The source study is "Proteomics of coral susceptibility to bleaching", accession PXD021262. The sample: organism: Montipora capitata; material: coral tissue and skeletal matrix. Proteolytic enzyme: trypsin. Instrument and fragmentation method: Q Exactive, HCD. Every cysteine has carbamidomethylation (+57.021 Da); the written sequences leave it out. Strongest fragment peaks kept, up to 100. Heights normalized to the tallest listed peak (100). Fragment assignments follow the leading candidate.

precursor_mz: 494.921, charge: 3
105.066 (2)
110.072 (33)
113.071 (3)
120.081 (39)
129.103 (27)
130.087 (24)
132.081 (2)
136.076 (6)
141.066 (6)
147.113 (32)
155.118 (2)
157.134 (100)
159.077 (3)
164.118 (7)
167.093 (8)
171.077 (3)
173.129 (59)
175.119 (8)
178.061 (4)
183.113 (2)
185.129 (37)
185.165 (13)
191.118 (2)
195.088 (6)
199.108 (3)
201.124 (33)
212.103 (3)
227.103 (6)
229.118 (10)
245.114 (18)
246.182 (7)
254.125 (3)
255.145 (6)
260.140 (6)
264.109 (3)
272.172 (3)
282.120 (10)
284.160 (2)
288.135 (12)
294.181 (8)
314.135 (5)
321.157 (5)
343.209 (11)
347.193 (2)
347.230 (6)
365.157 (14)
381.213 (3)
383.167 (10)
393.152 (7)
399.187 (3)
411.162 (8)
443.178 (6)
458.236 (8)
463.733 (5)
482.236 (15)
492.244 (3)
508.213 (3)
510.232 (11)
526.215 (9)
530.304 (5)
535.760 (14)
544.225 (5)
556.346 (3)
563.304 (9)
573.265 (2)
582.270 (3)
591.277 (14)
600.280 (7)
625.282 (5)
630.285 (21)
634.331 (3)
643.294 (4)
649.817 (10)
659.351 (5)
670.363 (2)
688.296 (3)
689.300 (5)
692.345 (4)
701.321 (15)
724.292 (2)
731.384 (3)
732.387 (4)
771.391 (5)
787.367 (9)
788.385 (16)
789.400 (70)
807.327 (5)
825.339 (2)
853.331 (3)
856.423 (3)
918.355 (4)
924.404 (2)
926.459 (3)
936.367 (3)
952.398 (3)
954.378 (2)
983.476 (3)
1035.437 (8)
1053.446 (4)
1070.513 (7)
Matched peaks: none made
Likeliest peptide: unknown